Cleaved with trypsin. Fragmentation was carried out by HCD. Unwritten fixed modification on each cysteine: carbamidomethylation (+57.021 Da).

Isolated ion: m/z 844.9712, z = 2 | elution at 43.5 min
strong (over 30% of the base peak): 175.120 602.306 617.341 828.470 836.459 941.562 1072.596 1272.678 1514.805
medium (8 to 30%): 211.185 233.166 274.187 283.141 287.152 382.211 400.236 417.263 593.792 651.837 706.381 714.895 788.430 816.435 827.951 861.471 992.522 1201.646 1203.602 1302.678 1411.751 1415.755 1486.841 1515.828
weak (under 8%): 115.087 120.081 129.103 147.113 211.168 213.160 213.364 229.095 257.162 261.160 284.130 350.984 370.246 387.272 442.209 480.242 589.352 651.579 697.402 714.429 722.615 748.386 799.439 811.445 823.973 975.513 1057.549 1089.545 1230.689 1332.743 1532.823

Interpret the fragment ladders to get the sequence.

Taking the precursor at m/z 844.9712 with its charge of 2+, we get a neutral mass of 1687.928 Da.

From a start of water plus a proton (19.018), the y ions read from the C-terminal end:
y1 175.120: +156.102 = R
y2 274.187: +99.067 = V
y3 387.272: +113.085 = L/I
y ion 714.429: +327.157 = an unresolved gap
y ion 828.470: +114.041 = N
y ion 941.562: +113.092 = L/I
y ion 1072.596: +131.034 = M
y ion 1201.646: +129.050 = E
y ion 1272.678: +71.032 = A
Delta mass, final y ion to intact peptide (MH+): 416.26 = an unresolved gap

We read the b series from the N-terminus, starting from a proton (1.007):
b2 261.160: +260.153 = maybe F + L/I; order not shown
b3 417.263: +156.103 = R
b5 617.341: +200.078 = maybe A + E; order not shown
b6 748.386: +131.045 = M
b7 861.471: +113.085 = L/I
b8 975.513: +114.042 = N
b9 1089.545: +114.032 = N
b10 1203.602: +114.057 = N
b11 1302.678: +99.076 = V
b12 1415.755: +113.077 = L/I
b13 1514.805: +99.050 = V
Last b -> MH+ - H2O (whole peptide): 156.12 = R

Together the steps give (260.153 Da)RAEMLNNNVLVR, with each open stretch written as its mass. L is written for L/I.

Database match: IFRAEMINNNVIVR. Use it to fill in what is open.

260.153 Da is IF, whose residues add up to 260.152.
Whole peptide: calculated 1687.919 Da, measured 1687.928.

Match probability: 0.99
Peak annotations:
175.120 y1
274.187 y2
387.272 y3
714.429 y6
828.470 y7
941.562 y8
1072.596 y9
1201.646 y10
1272.678 y11
714.895 y12^2
788.430 y13^2
261.160 b2
417.263 b3
617.341 b5
748.386 b6
861.471 b7
975.513 b8
1089.545 b9
1203.602 b10
602.306 b10^2
1302.678 b11
651.837 b11^2
1415.755 b12
1514.805 b13
257.162 y2-17
370.246 y3-17
697.402 y6-17
811.445 y7-17
1411.751 y12-17
706.381 y12-17^2
400.236 b3-17
593.792 b10-17^2
233.166 a2
589.352 a5
836.459 prec-17^2
213.160 int VI
229.095 int NN
442.209 int NNNV
120.081 immonium F